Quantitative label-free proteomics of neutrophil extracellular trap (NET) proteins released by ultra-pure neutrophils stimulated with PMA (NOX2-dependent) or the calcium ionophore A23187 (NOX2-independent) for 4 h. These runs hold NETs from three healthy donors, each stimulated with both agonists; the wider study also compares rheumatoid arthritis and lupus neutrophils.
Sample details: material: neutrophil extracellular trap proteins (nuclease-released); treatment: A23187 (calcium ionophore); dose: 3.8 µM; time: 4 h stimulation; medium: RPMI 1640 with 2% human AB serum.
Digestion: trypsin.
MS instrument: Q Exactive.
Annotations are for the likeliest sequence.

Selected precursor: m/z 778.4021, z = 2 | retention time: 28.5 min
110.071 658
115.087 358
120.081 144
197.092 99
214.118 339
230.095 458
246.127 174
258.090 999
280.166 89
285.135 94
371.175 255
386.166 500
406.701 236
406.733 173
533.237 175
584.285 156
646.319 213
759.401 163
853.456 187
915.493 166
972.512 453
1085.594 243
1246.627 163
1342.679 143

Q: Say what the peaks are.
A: y3 +HET (386.166); y4 +F (533.237); y5 +L (646.319); y6 +I (759.401); y8 +GV (915.493); y9 +G (972.512); y10 +I (1085.594); y12 +PC[Carbamidomethyl] (1342.679); b2 +VN (214.118); b5 +PC[Carbamidomethyl]I (584.285); b2-NH3 (197.092); PC[Carbamidomethyl]-CO internal (230.095); PC[Carbamidomethyl] internal (258.090); FH internal (285.135); PC[Carbamidomethyl]I internal (371.175); H immonium (110.071); F immonium (120.081)

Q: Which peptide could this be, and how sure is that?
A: VNPC[Carbamidomethyl]IGGVILFHET
Match probability: 99%

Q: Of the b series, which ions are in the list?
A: b2 and b5.